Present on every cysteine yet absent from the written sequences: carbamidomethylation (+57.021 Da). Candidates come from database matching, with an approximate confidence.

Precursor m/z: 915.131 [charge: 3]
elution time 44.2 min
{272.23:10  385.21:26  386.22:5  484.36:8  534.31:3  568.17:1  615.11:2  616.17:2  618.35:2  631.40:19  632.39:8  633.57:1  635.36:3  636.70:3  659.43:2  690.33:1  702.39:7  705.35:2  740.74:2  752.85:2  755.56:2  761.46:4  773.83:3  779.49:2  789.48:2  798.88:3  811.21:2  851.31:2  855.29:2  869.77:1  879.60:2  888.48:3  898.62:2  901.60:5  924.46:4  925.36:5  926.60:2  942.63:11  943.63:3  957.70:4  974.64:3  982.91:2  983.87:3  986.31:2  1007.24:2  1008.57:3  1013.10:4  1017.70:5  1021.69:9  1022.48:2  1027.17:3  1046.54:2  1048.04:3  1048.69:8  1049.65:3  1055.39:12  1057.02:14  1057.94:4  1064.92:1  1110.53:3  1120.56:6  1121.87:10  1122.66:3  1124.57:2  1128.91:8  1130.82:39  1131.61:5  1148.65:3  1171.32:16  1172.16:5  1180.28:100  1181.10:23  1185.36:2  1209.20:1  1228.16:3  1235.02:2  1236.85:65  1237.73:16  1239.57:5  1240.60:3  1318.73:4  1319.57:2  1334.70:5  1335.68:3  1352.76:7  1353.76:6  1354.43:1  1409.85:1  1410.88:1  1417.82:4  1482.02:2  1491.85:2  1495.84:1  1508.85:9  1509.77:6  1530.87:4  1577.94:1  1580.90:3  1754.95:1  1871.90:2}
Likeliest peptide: LFNLFGSYPAEIGVSMEDAAFVLPR (99%)
Formula: C128H191N29O36S
Monoisotopic mass: 2742.3727 Da
Measured neutral mass: 2742.371 Da
Order not fixed by the main ion series: L1-F5, G6-S7, P9-A10, M16-E17, D18-A19, P24-R25
Interpreted peaks: {"y2": 272.23, "y3": 385.21, "y3 isotope": 386.22, "y4": 484.36, "y5": 631.40, "y5 isotope": 632.39, "b5": 635.36, "y6": 702.39, "b13^2": 705.35, "b7-H2O": 761.46, "b7": 779.49, "b15-H2O^2": 789.48, "y8": 888.48, "y17^2": 901.60, "b8-H2O": 924.46, "b8": 942.63, "b8 isotope": 943.63, "b19^2": 1021.69, "b20-H2O^2": 1048.04, "y20^2": 1055.39, "b20^2": 1057.02, "b10": 1110.53, "b21-H2O^2": 1121.87, "b21^2": 1130.82, "y10": 1148.65, "b22-H2O^2": 1171.32, "b22^2": 1180.28, "b23^2": 1236.85, "b11": 1239.57, "b11 isotope": 1240.60, "b12": 1352.76, "b12 isotope": 1353.76, "b14-NH3": 1491.85, "b14": 1508.85, "b14 isotope": 1509.77}

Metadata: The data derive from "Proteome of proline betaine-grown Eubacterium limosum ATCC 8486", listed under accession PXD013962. In terms of species, the sample is from Eubacterium limosum. The study asks which enzymes let the human gut acetogen Eubacterium limosum demethylate proline betaine to N-methyl proline. Cells grown on defined medium with proline betaine were profiled by proteomics, and the proteomes were compared with lactate-grown cells to find the proline betaine:tetrahydrofolate methyltransferase system. Proteolysis: trypsin. The spectra were recorded on Orbitrap Fusion. Fragment masses are of low resolution, good to about 0.5 m/z.